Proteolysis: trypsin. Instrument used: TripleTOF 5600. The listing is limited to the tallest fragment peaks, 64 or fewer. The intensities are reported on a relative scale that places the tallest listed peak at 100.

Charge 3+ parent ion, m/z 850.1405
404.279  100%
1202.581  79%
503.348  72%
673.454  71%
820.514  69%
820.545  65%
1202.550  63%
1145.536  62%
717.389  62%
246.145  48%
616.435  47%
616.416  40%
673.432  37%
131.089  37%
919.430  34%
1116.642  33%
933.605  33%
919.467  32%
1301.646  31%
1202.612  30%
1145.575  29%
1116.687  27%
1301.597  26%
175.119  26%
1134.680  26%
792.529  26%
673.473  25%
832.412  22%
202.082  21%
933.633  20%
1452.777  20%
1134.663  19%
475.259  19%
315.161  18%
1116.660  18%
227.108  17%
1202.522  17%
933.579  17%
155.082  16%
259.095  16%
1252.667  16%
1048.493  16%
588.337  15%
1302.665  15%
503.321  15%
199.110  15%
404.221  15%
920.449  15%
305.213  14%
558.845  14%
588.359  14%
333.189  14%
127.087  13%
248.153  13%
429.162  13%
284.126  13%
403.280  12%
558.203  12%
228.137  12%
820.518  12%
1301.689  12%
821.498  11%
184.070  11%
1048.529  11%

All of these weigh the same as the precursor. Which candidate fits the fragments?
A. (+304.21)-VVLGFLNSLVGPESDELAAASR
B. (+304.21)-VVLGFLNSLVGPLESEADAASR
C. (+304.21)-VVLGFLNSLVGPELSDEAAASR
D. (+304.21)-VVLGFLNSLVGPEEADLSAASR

Candidate A: (+304.21)-VVLGFLNSLVGPESDELAAASR. b and y ion matches: 19 for A, 14 for B, 16 for C and 15 for D.

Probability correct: 0.99
Interpreted peaks: 127.087: internal GP-CO | 155.082: internal GP | 175.119: y1 | 184.070: internal NS-H2O | 202.082: internal NS | 284.126: internal GPE | 305.213: whole tag | 333.189: y3 | 404.221: y4 | 404.279: b1 | 429.162: internal PESD | 475.259: y5 | 503.348: b2 | 558.203: internal PESDE | 588.337: y6 | 616.435: b3 | 673.454: b4 | 717.389: y7 | 792.529: a5 | 820.518: b5 | 832.412: y8 | 919.430: y9 | 933.605: b6 | 1048.493: y10 | 1116.660: b8-H2O | 1134.680: b8 | 1145.536: y11 | 1202.550: y12 | 1301.646: y13